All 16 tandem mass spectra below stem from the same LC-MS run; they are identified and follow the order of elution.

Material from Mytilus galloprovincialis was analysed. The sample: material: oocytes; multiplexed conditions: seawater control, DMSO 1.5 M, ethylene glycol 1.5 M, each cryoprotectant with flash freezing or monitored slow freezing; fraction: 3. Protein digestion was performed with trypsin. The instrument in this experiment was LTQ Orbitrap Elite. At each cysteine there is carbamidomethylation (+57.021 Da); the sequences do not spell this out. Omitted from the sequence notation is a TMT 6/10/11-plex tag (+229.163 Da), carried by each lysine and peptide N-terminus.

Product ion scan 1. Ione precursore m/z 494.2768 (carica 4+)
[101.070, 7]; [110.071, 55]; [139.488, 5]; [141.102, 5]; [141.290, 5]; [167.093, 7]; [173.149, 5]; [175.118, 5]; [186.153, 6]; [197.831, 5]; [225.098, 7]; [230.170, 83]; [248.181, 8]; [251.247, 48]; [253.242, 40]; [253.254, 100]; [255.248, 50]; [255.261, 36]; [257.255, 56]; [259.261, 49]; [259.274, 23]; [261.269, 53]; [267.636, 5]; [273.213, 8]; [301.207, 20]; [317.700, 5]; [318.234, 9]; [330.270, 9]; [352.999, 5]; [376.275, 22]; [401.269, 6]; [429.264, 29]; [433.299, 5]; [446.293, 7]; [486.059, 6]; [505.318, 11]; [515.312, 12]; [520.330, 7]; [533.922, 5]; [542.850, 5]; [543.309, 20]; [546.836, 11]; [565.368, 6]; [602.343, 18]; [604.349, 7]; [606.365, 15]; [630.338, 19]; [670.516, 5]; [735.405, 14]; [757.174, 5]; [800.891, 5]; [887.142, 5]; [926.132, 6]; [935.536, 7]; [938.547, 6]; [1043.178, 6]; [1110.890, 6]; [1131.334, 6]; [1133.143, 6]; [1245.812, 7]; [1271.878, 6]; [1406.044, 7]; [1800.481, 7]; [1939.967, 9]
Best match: AQNSHDKETEK [99%]
Matched intensity: 34%; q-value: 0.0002
Fragment ions: 376.275: y1, 505.318: y2, 606.365: y3, 735.405: y4, 546.836: y5(2+), 604.349: y6(2+), 301.207: b1, 429.264: b2, 543.309: b3, 630.338: b4, 273.213: a1, 401.269: a2, 515.312: a3, 602.343: a4, 101.070: Q immonium, 110.071: H immonium, 230.170: intact tag

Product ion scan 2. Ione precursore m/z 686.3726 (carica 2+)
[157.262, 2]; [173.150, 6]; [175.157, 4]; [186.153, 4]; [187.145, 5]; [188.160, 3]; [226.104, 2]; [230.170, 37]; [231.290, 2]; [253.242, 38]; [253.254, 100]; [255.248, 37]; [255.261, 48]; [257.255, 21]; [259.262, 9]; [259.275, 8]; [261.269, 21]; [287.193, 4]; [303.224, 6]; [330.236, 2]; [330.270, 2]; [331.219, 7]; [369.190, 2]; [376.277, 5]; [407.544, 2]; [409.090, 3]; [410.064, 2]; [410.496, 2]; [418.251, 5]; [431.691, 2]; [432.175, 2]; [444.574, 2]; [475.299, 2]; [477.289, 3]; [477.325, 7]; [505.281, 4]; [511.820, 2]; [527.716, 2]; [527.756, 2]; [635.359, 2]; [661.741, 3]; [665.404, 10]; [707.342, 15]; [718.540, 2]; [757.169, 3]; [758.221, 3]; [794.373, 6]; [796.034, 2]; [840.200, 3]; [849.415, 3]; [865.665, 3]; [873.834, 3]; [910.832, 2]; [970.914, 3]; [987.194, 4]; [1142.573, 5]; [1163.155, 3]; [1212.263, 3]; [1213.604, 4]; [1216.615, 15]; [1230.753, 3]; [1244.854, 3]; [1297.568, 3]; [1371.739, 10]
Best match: TSSSDSTTK [90%]
Matched intensity: 22%; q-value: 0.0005
Fragment ions: 376.277: y1, 477.325: y2, 665.404: y4, 331.219: b1, 418.251: b2, 505.281: b3, 707.342: b5, 794.373: b6, 303.224: a1, 477.289: a3, 1371.739: prec, 230.170: intact tag

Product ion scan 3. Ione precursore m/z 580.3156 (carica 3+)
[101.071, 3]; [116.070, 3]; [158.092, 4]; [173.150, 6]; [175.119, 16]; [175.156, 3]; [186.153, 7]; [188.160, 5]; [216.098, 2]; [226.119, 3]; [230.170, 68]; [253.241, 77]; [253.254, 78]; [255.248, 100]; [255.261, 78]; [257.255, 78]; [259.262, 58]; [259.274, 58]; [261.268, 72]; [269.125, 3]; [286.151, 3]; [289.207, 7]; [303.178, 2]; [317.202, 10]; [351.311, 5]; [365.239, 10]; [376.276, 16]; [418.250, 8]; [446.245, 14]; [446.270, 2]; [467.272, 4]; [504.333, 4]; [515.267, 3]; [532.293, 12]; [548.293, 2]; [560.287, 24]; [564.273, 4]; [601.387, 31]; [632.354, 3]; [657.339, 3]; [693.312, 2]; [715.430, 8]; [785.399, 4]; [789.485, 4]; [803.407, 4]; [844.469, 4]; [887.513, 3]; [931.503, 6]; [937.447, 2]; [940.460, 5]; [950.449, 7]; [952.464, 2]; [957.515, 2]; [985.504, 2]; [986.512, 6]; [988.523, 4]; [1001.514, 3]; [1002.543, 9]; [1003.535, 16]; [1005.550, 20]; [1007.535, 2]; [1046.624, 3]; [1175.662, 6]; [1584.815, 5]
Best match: SKDSGIESSSQR [90%]
Matched intensity: 14%; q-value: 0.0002
Fragment ions: 175.119: y1, 303.178: y2, 564.273: y5, 693.312: y6, 950.449: y9, 317.202: b1, 789.485: b3, 467.272: b5(2+), 1046.624: b6, 1175.662: b7, 158.092: y1-NH3, 286.151: y2-NH3, 289.207: a1, 101.071: Q immonium, 230.170: intact tag

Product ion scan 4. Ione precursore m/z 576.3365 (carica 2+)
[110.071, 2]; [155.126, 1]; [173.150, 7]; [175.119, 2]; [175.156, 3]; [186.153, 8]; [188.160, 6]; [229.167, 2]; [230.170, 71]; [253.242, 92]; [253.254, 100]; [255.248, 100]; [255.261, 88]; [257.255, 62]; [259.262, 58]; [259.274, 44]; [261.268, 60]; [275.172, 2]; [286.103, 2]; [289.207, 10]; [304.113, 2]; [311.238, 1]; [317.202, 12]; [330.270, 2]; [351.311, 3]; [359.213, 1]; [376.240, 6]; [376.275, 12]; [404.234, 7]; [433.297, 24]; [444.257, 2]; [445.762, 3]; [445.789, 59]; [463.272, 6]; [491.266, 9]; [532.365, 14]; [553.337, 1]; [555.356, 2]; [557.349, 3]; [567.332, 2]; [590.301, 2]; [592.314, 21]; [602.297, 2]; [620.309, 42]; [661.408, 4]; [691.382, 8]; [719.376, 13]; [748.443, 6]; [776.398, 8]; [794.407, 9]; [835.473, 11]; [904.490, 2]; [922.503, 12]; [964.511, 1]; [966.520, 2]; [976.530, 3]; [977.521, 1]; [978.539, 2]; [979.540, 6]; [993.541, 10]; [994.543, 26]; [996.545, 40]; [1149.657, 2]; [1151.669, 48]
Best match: SSSEVGK [99%]
Matched intensity: 29%; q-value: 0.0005
Fragment ions: 376.275: y1, 433.297: y2, 532.365: y3, 661.408: y4, 748.443: y5, 835.473: y6, 317.202: b1, 404.234: b2, 491.266: b3, 620.309: b4, 719.376: b5, 776.398: b6, 602.297: b4-H2O, 289.207: a1, 376.240: a2, 463.272: a3, 592.314: a4, 691.382: a5, 567.332: prec-H2O(2+), 1151.669: prec, 230.170: intact tag

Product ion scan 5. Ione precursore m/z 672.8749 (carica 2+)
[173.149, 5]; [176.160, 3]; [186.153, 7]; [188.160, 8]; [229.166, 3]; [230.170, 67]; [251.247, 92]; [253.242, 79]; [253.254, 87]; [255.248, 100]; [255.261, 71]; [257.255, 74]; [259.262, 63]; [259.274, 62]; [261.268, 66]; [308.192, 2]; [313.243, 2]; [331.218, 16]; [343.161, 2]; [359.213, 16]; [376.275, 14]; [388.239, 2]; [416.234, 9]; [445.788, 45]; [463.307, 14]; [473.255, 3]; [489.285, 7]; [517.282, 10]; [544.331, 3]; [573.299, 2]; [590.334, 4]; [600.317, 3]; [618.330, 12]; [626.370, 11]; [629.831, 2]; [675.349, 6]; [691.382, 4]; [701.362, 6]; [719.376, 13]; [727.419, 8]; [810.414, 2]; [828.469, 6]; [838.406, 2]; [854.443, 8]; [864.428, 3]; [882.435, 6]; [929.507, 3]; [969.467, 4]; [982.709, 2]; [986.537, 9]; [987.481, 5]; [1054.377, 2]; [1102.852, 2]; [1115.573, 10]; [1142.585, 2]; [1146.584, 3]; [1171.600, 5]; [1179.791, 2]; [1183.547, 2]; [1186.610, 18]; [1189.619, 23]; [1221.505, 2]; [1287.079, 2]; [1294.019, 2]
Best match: EGTTTYSK [99%]
Matched intensity: 22%; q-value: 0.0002
Fragment ions: 376.275: y1, 463.307: y2, 626.370: y3, 727.419: y4, 828.469: y5, 929.507: y6, 986.537: y7, 359.213: b1, 416.234: b2, 517.282: b3, 618.330: b4, 719.376: b5, 882.435: b6, 969.467: b7, 600.317: b4-H2O, 701.362: b5-H2O, 864.428: b6-H2O, 331.218: a1, 388.239: a2, 489.285: a3, 590.334: a4, 691.382: a5, 854.443: a6, 230.170: intact tag

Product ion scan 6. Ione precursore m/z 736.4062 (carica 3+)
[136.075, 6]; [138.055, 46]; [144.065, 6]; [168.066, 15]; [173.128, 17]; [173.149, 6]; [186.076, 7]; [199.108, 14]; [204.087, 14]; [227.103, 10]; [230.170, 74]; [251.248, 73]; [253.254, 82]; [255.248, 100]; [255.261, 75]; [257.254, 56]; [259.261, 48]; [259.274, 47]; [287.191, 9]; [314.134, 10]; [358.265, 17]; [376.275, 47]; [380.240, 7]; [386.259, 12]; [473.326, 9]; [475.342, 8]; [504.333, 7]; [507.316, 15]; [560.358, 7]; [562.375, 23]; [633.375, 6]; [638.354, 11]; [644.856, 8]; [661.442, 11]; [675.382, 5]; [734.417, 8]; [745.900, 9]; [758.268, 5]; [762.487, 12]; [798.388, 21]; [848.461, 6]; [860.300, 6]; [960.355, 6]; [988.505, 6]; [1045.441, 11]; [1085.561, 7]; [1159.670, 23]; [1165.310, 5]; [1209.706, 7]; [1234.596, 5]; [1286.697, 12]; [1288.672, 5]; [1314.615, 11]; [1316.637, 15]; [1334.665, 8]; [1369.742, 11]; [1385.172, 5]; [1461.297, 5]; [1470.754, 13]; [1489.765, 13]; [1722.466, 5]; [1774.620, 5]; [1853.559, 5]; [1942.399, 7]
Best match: KGDLTADEANTEQK [90%]
Matched intensity: 18%; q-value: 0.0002
Fragment ions: 376.275: y1, 504.333: y2, 633.375: y3, 734.417: y4, 848.461: y5, 1234.596: y9, 380.240: b3(2+), 1159.670: b7, 644.856: b8(2+), 358.265: y1-H2O, 230.170: intact tag

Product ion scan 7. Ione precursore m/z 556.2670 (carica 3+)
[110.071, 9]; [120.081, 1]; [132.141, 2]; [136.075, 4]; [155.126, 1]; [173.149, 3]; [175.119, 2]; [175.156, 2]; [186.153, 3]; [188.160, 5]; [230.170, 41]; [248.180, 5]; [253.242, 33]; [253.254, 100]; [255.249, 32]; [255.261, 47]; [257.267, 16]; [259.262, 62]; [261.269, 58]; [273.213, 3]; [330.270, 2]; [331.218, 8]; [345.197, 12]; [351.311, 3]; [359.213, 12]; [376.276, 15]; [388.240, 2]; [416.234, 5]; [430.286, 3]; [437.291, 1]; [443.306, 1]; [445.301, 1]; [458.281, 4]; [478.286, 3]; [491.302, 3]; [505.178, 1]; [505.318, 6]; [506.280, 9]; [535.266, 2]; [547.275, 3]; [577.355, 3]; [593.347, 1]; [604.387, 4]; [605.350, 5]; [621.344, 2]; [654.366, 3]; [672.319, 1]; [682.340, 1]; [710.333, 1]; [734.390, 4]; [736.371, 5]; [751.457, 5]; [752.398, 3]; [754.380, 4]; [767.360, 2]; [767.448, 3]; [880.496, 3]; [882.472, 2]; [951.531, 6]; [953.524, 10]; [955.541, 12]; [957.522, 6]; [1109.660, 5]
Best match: GEMYGLDHTMQR [90%]
Matched intensity: 12%; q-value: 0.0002
Fragment ions: 175.119: y1, 535.266: y4, 672.319: y5, 416.234: b2, 547.275: b3, 710.333: b4, 767.360: b5, 388.240: a2, 682.340: a4, 110.071: H immonium, 136.075: Y immonium, 230.170: intact tag

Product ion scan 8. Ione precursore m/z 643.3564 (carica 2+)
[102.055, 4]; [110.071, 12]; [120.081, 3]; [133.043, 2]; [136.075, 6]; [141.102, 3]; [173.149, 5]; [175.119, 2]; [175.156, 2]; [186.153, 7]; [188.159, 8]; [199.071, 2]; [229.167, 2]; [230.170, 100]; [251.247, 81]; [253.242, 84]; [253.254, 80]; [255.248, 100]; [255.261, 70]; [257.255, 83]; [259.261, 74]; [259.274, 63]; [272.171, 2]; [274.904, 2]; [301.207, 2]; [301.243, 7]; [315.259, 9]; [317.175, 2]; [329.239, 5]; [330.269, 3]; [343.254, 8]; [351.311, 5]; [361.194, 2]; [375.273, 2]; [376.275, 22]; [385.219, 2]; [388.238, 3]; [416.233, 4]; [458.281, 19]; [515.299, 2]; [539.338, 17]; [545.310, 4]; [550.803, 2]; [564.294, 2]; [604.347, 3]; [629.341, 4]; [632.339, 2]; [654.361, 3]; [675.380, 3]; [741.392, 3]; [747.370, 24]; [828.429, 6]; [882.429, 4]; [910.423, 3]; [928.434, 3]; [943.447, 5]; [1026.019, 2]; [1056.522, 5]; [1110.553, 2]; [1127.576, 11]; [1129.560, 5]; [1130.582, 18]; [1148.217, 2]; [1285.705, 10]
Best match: LDSSDYK [90%]
Matched intensity: 24%; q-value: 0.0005
Fragment ions: 376.275: y1, 539.338: y2, 654.361: y3, 741.392: y4, 828.429: y5, 943.447: y6, 343.254: b1, 458.281: b2, 545.310: b3, 632.339: b4, 747.370: b5, 910.423: b6, 315.259: a1, 604.347: a4, 1285.705: prec, 136.075: Y immonium, 230.170: intact tag

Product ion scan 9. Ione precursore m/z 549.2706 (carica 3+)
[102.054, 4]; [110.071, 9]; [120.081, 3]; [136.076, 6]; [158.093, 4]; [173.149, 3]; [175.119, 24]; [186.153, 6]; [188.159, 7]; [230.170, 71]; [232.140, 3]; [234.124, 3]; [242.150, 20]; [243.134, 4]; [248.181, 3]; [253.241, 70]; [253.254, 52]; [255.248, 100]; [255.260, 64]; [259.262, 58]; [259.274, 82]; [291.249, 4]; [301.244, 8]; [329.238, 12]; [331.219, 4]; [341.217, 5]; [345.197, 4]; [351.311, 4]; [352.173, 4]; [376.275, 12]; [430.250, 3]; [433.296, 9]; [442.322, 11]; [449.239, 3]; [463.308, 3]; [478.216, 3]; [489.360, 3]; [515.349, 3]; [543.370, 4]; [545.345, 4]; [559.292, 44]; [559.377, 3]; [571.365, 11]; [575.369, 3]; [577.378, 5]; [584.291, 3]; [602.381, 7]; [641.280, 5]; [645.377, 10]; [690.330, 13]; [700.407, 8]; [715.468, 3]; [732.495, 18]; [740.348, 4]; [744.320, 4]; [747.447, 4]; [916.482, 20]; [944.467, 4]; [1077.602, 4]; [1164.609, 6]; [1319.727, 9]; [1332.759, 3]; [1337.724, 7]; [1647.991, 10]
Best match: DVDMVLCTNHGR [90%]
Matched intensity: 20%; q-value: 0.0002
Fragment ions: 175.119: y1, 232.140: y2, 584.291: y5, 744.320: y6, 345.197: b1, 559.292: b3, 690.330: b4, 158.093: y1-NH3, 352.173: y3-NH3, 110.071: H immonium, 230.170: intact tag

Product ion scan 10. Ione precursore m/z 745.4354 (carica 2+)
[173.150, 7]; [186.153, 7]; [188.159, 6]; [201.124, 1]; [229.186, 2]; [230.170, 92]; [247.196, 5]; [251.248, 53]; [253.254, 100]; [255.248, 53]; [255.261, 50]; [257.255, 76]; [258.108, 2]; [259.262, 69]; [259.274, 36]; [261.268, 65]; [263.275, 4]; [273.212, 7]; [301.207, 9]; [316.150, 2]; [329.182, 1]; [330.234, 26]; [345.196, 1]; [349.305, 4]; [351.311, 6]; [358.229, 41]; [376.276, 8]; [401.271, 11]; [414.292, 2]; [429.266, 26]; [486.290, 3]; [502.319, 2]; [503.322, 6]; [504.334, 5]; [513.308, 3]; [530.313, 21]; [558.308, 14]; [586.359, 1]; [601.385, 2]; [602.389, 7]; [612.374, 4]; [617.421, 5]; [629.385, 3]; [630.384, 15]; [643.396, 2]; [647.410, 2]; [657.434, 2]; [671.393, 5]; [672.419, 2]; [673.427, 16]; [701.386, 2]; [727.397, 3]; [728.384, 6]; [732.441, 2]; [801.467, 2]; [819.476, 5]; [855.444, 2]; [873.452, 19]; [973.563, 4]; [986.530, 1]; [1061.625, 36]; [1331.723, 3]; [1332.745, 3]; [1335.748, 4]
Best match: AQEISDIQK [90%]
Matched intensity: 24%; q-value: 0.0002
Fragment ions: 376.276: y1, 504.334: y2, 617.421: y3, 732.441: y4, 819.476: y5, 301.207: b1, 429.266: b2, 558.308: b3, 671.393: b4, 873.452: b6, 986.530: b7, 801.467: y5-H2O, 855.444: b6-H2O, 273.212: a1, 401.271: a2, 530.313: a3, 643.396: a4, 230.170: intact tag

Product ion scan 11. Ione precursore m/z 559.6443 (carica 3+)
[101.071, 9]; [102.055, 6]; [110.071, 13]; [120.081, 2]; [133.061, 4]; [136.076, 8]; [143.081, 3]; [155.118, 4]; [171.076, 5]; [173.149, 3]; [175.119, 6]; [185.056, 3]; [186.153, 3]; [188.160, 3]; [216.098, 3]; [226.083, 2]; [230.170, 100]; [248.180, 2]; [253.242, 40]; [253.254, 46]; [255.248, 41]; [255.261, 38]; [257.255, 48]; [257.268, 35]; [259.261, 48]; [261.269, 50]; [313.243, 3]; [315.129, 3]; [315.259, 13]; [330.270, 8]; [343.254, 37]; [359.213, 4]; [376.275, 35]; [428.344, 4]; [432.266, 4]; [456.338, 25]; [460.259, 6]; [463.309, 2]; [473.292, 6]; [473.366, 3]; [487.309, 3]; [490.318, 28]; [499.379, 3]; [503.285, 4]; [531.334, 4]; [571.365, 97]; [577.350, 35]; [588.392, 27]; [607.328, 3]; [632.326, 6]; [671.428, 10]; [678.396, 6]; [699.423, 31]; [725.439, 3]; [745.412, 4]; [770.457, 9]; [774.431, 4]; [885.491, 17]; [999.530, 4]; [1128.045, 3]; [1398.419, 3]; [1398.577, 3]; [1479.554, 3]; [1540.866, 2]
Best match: LLDQADNTSNK [99%]
Matched intensity: 48%; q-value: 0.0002
Fragment ions: 376.275: y1, 490.318: y2, 577.350: y3, 678.396: y4, 343.254: b1, 456.338: b2, 571.365: b3, 699.423: b4, 770.457: b5, 885.491: b6, 999.530: b7, 473.292: y2-NH3, 774.431: y5-H2O, 315.259: a1, 428.344: a2, 671.428: a4, 315.129: int(DQA), 101.071: Q immonium, 230.170: intact tag

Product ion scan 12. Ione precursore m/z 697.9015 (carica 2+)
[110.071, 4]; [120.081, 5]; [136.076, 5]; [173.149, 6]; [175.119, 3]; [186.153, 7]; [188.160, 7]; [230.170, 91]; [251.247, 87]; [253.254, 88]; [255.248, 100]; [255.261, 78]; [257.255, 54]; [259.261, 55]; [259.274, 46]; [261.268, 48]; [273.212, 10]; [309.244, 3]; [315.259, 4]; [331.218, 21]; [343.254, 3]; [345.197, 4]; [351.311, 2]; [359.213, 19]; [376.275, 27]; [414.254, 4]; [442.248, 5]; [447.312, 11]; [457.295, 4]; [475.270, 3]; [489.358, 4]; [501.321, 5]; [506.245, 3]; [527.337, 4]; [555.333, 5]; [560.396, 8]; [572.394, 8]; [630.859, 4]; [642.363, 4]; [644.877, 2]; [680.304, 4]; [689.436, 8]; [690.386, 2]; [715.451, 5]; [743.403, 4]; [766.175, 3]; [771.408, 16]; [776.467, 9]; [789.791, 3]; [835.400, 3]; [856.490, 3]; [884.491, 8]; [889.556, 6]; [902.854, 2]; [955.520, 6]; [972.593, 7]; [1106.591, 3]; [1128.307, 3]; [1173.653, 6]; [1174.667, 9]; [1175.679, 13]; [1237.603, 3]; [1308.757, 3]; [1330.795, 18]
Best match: EM[+15.9949]LSEIAK [90%]
Matched intensity: 25%; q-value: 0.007
Fragment ions: 376.275: y1, 447.312: y2, 560.396: y3, 689.436: y4, 776.467: y5, 889.556: y6, 359.213: b1, 506.245: b2, 835.400: b5, 972.593: y7-CH4SO, 442.248: b2-CH4SO, 555.333: b3-CH4SO, 642.363: b4-CH4SO, 771.408: b5-CH4SO, 884.491: b6-CH4SO, 331.218: a1, 230.170: intact tag

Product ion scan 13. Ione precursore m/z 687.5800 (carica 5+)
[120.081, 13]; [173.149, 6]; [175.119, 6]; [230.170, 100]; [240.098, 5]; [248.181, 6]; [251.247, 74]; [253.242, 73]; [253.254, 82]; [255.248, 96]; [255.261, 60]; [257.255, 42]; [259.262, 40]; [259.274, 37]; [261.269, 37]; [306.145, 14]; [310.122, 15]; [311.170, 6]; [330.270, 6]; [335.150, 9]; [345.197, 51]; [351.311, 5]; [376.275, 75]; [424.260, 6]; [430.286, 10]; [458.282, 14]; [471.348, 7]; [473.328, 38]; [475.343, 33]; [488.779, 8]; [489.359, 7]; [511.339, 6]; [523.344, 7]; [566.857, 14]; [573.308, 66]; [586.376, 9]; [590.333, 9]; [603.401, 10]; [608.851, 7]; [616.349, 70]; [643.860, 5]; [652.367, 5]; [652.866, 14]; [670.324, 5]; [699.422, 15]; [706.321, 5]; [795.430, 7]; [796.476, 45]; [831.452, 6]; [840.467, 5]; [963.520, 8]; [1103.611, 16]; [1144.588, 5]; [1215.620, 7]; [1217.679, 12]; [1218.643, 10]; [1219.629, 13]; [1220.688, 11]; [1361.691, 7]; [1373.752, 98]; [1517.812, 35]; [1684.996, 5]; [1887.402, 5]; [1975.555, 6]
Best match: SDGKEQLSVDATLKQENGNEQVK [90%]
Matched intensity: 19%; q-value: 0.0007
Fragment ions: 376.275: y1, 475.343: y2, 603.401: y3, 1103.611: b6, 608.851: b7(2+), 652.367: b8(2+), 1517.812: b10, 586.376: y3-NH3, 230.170: intact tag

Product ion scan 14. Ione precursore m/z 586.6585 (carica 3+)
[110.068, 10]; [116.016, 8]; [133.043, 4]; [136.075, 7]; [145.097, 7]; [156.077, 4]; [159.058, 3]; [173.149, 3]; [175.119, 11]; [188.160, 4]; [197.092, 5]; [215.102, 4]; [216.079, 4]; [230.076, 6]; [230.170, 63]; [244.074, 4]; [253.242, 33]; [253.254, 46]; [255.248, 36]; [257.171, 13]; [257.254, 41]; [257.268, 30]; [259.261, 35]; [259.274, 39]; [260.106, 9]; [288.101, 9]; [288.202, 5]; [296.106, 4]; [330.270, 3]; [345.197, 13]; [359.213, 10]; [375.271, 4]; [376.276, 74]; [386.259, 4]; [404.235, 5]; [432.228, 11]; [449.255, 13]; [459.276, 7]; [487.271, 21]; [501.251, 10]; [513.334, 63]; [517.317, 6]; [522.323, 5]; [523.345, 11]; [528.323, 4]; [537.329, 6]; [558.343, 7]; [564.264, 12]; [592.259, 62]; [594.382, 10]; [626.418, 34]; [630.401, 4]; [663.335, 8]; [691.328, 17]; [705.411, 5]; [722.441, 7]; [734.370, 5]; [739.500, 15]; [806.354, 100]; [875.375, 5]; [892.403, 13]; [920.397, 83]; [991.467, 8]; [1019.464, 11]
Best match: DSCVDNVLLHK [99%]
Matched intensity: 56%; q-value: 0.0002
Fragment ions: 376.276: y1, 513.334: y2, 257.171: y2(2+), 626.418: y3, 739.500: y4, 345.197: b1, 432.228: b2, 592.259: b3, 691.328: b4, 806.354: b5, 920.397: b6, 1019.464: b7, 404.235: a2, 564.264: a3, 663.335: a4, 892.403: a6, 991.467: a7, 215.102: int(VD), 230.076: int(DN), 260.106: int(CV), 133.043: C(cam) immonium, 230.170: intact tag

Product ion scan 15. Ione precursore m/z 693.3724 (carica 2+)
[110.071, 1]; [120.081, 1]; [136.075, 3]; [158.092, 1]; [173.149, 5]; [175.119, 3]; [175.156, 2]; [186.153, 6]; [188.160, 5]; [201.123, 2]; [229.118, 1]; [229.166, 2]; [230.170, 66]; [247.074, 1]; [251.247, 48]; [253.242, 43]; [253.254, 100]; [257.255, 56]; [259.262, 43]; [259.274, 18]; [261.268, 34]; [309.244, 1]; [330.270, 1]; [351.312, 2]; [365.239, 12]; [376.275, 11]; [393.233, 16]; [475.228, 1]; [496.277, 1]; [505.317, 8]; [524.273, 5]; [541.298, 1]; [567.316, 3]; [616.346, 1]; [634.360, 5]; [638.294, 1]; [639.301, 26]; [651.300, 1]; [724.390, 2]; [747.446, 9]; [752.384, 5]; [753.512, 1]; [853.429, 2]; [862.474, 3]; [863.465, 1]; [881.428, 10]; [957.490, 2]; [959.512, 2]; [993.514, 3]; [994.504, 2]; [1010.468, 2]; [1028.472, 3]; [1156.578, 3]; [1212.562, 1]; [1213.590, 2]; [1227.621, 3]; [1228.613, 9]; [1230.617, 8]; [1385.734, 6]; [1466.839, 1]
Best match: YMDLEEK [98%]
Matched intensity: 32%; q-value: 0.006
Fragment ions: 376.275: y1, 505.317: y2, 634.360: y3, 747.446: y4, 862.474: y5, 993.514: y6, 393.233: b1, 524.273: b2, 639.301: b3, 752.384: b4, 881.428: b5, 1010.468: b6, 616.346: y3-H2O, 365.239: a1, 496.277: a2, 724.390: a4, 853.429: a5, 1385.734: prec, 136.075: Y immonium, 230.170: intact tag

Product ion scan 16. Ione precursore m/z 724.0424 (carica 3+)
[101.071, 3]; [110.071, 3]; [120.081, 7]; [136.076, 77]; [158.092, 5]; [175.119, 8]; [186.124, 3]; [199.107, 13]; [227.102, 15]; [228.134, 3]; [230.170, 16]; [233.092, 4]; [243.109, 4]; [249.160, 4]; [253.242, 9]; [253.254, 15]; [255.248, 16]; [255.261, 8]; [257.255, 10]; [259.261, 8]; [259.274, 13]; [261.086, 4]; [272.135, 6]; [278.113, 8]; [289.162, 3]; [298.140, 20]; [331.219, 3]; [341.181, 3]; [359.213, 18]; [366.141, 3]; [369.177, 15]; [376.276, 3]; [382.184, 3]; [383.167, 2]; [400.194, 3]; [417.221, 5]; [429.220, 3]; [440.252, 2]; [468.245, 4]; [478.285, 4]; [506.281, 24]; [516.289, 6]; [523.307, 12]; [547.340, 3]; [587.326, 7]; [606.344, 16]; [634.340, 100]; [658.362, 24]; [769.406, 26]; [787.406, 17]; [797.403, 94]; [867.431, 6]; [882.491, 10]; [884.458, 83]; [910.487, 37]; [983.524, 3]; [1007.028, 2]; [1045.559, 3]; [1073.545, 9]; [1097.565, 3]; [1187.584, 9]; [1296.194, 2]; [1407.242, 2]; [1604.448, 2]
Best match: EFQYIYNVPEAAVQNR [99%]
Matched intensity: 84%; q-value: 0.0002
Fragment ions: 175.119: y1, 289.162: y2, 417.221: y3, 516.289: y4, 587.326: y5, 658.362: y6, 787.406: y7, 884.458: y8, 983.524: y9, 1097.565: y10, 359.213: b1, 506.281: b2, 634.340: b3, 797.403: b4, 910.487: b5, 1073.545: b6, 1187.584: b7, 158.092: y1-NH3, 272.135: y2-NH3, 400.194: y3-NH3, 867.431: y8-NH3, 331.219: a1, 478.285: a2, 606.344: a3, 769.406: a4, 882.491: a5, 1045.559: a6, 199.107: int(PE-CO), 227.102: int(PE), 228.134: int(VQ), 243.109: int(QN), 278.113: int(YN), 298.140: int(PEA), 369.177: int(PEAA), 468.245: int(PEAAV), 101.071: Q immonium, 120.081: F immonium, 136.076: Y immonium, 230.170: intact tag